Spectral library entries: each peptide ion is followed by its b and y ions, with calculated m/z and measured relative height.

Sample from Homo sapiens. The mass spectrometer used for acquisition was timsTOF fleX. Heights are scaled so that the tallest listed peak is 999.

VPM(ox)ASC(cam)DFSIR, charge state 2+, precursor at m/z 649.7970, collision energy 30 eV
1) 415.201;999 (b4)
2) 522.303;999 (y4)
3) 955.430;940 (y8)
4) 502.233;867 (b5)
5) 797.361;808 (y6)
6) 777.291;705 (b7)
7) 1102.466;705 (y9)
8) 884.393;691 (y7)
9) 1199.518;426 (y10)
10) 637.330;191 (y5)

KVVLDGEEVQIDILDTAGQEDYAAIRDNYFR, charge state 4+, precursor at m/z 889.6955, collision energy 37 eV
1) 830.889;999 (y13++)
2) 1002.956;999 (y17++)
3) 605.838;783 (b11++)
4) 859.400;768 (y14++)
5) 1059.498;708 (y18++)
6) 719.893;597 (b13++)
7) 894.919;597 (y15++)
8) 945.442;581 (y16++)
9) 663.351;574 (b12++)
10) 702.339;574 (y11++)
11) 563.294;515 (y9++)
12) 1077.052;515 (b20++)
13) 549.295;507 (b10++)
14) 644.825;492 (y10++)
15) 833.949;462 (b15++)
16) 440.323;455 (b4)
17) 919.991;440 (b17++)
18) 1116.040;425 (y19++)
19) 766.860;403 (y12++)
20) 485.266;395 (b9++)
21) 1173.553;395 (y20++)
22) 555.350;388 (b5)
23) 948.502;380 (b18++)
24) 884.472;373 (b16++)
25) 776.435;365 (b14++)
26) 599.294;350 (y4)
27) 870.457;239 (b8)
28) 1230.095;231 (y21++)
29) 1097.584;201 (b10)
30) 612.372;194 (b6)
31) 741.414;186 (b7)
32) 1438.779;171 (b13)
33) 1210.668;157 (b11)
34) 870.422;142 (y6)
35) 969.525;82 (b9)
36) 1325.695;75 (b12)

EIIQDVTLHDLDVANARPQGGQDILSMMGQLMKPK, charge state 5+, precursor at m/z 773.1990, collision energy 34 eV
1) 582.798;999 (b10++)
2) 801.465;821 (y7)
3) 575.793;728 (y10++)
4) 372.261;719 (y3)
5) 525.285;719 (b9++)
6) 688.877;616 (y12++)
7) 599.304;607 (b5)
8) 744.444;541 (y6)
9) 838.930;523 (y15++)
10) 932.506;514 (y8)
11) 1001.024;504 (b18++)
12) 1150.578;439 (y10)
13) 1150.587;420 (y21++)
14) 484.277;383 (b4)
15) 616.385;252 (y5)
16) 912.504;243 (b8)
17) 1263.662;177 (y11)
18) 1063.546;168 (y9)
19) 698.372;112 (b6)
20) 503.301;84 (y4)

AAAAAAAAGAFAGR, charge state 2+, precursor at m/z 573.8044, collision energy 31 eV
1) 862.453;999 (y10)
2) 649.342;807 (y7)
3) 697.363;807 (b10)
4) 791.416;794 (y9)
5) 933.490;768 (y11)
6) 427.230;756 (b6)
7) 915.468;602 (b12)
8) 450.246;384 (y4)
9) 720.379;384 (y8)
10) 521.283;346 (y5)
11) 498.267;320 (b7)
12) 578.305;154 (y6)

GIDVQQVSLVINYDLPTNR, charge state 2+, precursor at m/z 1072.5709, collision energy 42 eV
1) 487.262;999 (y4)
2) 878.437;255 (y7)
3) 1105.564;250 (y9)
4) 992.480;233 (y8)
5) 641.325;222 (b6)
6) 740.394;211 (b7)
7) 600.346;197 (y5)
8) 715.373;186 (y6)
9) 1404.748;164 (y12)
10) 289.162;161 (y2)
11) 385.208;161 (b4)
12) 1152.662;161 (b11)
13) 1266.705;150 (b12)
14) 1503.817;122 (y13)
15) 1429.769;119 (b13)
16) 827.426;117 (b8)
17) 513.267;108 (b5)
18) 1039.578;97 (b10)
19) 1657.880;97 (b15)
20) 940.510;92 (b9)
21) 1204.632;75 (y10)
22) 286.140;72 (b3)
23) 1544.796;53 (b14)
24) 1317.716;28 (y11)

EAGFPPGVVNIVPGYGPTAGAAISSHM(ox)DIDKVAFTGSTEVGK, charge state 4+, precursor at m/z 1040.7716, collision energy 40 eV
1) 755.372;999 (b8)
2) 969.467;793 (y18++)
3) 1180.636;779 (b12)
4) 1140.562;705 (y22++)
5) 1095.568;529 (y11)
6) 925.463;353 (y9)
7) 1490.721;323 (y30++)
8) 432.245;309 (y4)
9) 996.500;309 (y10)
10) 778.394;250 (y8)
11) 968.484;132 (b10)

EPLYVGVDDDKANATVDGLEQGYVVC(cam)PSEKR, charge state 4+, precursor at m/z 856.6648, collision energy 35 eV
1) 602.318;999 (b5)
2) 1004.494;902 (y18++)
3) 744.354;833 (b14++)
4) 776.372;583 (y6)
5) 1322.652;583 (y11)
6) 1276.108;527 (y23++)
7) 616.341;500 (y5)
8) 1333.622;125 (y24++)

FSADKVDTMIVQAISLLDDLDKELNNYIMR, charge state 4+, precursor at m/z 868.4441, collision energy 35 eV
1) 760.395;999 (b14++)
2) 876.435;849 (y14++)
3) 703.853;799 (b13++)
4) 668.334;682 (b12++)
5) 604.305;633 (b11++)
6) 704.866;558 (y11++)
7) 1068.554;516 (y18++)
8) 1207.603;483 (b11)
9) 1033.035;475 (y17++)
10) 648.335;466 (b6)
11) 995.450;450 (b9)
12) 976.493;408 (y16++)
13) 932.977;391 (y15++)
14) 1182.117;383 (y20++)
15) 819.893;325 (y13++)
16) 974.508;325 (b18++)
17) 1274.646;291 (b23++)
18) 1132.583;266 (y19++)
19) 1108.534;225 (b10)
20) 419.243;191 (y3)
21) 810.393;183 (y6)
22) 554.771;166 (b10++)
23) 803.911;83 (b15++)
24) 582.307;75 (y4)

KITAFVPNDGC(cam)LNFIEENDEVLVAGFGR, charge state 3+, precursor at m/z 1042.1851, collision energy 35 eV
1) 847.923;999 (y15++)
2) 845.935;917 (b15++)
3) 1282.608;905 (y23++)
4) 660.408;835 (b6)
5) 602.295;823 (b11++)
6) 789.393;823 (b14++)
7) 974.977;811 (b17++)
8) 910.456;729 (b16++)
9) 561.340;717 (b5)
10) 1089.512;717 (b19++)
11) 436.230;694 (y4)
12) 507.267;694 (y5)
13) 1043.552;681 (b10)
14) 436.255;646 (b8++)
15) 1373.673;646 (b25++)
16) 1309.644;635 (b23++)
17) 818.488;611 (y8)
18) 606.336;588 (y6)
19) 1154.034;588 (b20++)
20) 719.420;576 (y7)
21) 1041.502;552 (y18++)
22) 1260.110;540 (b22++)
23) 1434.686;494 (y13)
24) 1062.558;482 (y10)
25) 1203.568;458 (b21++)
26) 757.461;423 (b7)
27) 1233.074;400 (y22++)
28) 1176.601;341 (y11)
29) 1447.208;341 (b26++)
30) 1345.162;247 (b24++)